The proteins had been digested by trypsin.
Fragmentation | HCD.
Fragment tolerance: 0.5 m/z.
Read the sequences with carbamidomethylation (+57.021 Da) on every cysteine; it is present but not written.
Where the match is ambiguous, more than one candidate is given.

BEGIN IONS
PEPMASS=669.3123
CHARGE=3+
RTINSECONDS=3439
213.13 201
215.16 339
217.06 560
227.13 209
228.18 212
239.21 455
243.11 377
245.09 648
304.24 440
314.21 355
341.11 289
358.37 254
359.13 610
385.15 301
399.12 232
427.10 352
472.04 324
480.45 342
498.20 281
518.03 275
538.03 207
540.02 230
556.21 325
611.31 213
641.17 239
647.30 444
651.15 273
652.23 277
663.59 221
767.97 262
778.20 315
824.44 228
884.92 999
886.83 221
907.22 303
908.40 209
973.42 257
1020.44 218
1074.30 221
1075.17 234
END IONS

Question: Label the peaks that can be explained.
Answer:
385.15: y3 +HTK
498.20: y4 +I
973.42: y8
1074.30: y9 +T
538.03: y9 2+
611.31: y10 2+ +F
647.30: y11 2+ +A
767.97: y13 2+ +IE
824.44: y14 2+ +L
245.09: b2 +DE
472.04: b4 +NL
227.13: b2-H2O
341.11: b3-H2O
217.06: a2
359.13: b3 or y9 3+
663.59: precursor-H2O 3+

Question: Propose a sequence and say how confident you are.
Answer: DENLIEAFTNDMDIHTK
Confidence in the match: very strong, 99%

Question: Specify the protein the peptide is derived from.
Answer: DNA polymerase I (polA, O34996), residues 672 to 688.